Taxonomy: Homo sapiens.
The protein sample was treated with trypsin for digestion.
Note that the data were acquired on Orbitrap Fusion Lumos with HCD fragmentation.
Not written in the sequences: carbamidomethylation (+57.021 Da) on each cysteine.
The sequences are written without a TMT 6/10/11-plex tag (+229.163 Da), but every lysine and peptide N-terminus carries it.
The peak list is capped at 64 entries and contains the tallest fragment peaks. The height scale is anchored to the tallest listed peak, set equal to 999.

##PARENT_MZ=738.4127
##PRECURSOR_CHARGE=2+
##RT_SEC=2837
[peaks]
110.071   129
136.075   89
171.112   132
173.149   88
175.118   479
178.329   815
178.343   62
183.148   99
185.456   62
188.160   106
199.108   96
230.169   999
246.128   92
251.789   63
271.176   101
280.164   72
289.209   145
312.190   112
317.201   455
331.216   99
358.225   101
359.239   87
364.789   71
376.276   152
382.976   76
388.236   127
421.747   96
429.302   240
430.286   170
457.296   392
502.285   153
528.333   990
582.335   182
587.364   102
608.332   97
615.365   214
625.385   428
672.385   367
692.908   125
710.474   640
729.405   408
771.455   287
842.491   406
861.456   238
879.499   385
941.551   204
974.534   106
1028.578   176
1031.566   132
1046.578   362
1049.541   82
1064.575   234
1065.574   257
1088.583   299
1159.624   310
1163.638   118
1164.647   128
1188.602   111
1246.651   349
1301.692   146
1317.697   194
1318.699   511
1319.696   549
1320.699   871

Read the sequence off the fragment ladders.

The precursor, m/z 738.4127 with charge state 2+, has neutral mass 1474.811 Da.

The y-ion series, read from the C-terminus, with a start of 19.018 (water plus a proton):
y1 175.118: +156.100 = R
y? 861.456: +686.338 = a gap, not read here
y? 974.534: +113.078 = L/I
y? 1031.566: +57.032 = G
y? 1088.583: +57.017 = G
y? 1159.624: +71.041 = A
From the last y ion to the intact peptide (MH+): 316.19 = S with the terminal +229.16

Reading from the N-terminal end, the b series starts at a proton (1.007):
b1 317.201: +316.194 = S with the terminal +229.16
b2 388.236: +71.035 = A
b? 502.285: +114.049 = maybe N, or G + G
b? 615.365: +113.080 = L/I
b? 672.385: +57.020 = G
b? 771.455: +99.070 = V
b? 842.491: +71.036 = A
b? 941.551: +99.060 = V
b? 1028.578: +87.027 = S
b? 1188.602: +160.024 = C(+57.02)
b? 1301.692: +113.090 = L/I
Step from the final b ion to the whole peptide (MH+ - H2O): 156.12 = R

Record: peptide SAGGIGVAVSCIR, matched; mass 1474.813 Da, calculated. These steps cannot tell L from I.

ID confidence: 0.99
Assignments: 230.17 (intact tag); 175.12 (y1); 317.20 (b1); 729.41 (p-H2O++); 842.49 (b8); 672.39 (b6); 1159.62 (y12); 1088.58 (y11); 771.46 (b7); 861.46 (y8); 615.37 (b5); 941.55 (b9); 1028.58 (b10); 502.29 (b4); 1301.69 (b12); 289.21 (a1); 1031.57 (y10); 388.24 (b2); 1188.60 (b11); 974.53 (y9); 271.18 (y2-NH3)